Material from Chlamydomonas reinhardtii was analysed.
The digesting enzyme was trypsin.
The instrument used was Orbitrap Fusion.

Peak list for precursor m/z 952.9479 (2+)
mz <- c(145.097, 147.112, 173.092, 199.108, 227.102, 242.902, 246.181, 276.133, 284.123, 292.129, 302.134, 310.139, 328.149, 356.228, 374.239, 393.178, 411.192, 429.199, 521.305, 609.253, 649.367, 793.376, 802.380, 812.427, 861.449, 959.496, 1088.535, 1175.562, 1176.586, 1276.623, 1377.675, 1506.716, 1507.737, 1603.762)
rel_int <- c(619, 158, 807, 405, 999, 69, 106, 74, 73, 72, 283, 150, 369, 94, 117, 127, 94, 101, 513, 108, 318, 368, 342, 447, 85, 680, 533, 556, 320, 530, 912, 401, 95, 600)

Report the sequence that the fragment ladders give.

The 2+ precursor at m/z 952.9479 corresponds to a neutral mass of 1903.881 Da.

y series from the C-terminal end, starting value H2O + H+ (19.018):
y1 147.112: +128.094 = K
y2 246.181: +99.069 = V
y3 374.239: +128.058 = Q
y4 521.305: +147.066 = F
y5 649.367: +128.062 = Q
y6 812.427: +163.060 = Y
y7 959.496: +147.069 = F
y8 1088.535: +129.039 = E
y9 1175.562: +87.027 = S
y10 1276.623: +101.061 = T
y11 1377.675: +101.052 = T
y12 1506.716: +129.041 = E
y13 1603.762: +97.046 = P
Whole peptide (MH+) minus the last y ion: 301.13 = a gap of unknown composition

b series | from N-terminus | start H+ (1.007):
b2 173.092: +172.085 = possibly A + T
b3 302.134: +129.042 = E

Sequence with mass gaps: [gap 172.085]EPETTSEFYQFQVK.

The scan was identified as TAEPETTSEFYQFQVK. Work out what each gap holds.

172.085 Da is TA, whose residues add up to 172.085.
Its calculated mass is 1903.884 Da, and the precursor gives 1903.881.

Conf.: secure
Annotation: 145.10 a2, 147.11 y1, 173.09 b2, 199.11 EP-CO internal, 227.10 EP internal, 246.18 y2, 276.13 QF internal, 284.12 b3-H2O, 292.13 YQ internal, 302.13 b3, 310.14 PET-H2O internal, 328.15 PET internal, 356.23 y3-H2O, 374.24 y3, 429.20 PETT internal, 521.31 y4, 649.37 y5, 793.38 y13-H2O++, 802.38 y13++, 812.43 y6, 959.50 y7, 1088.54 y8, 1175.56 y9, 1276.62 y10, 1377.68 y11, 1506.72 y12, 1603.76 y13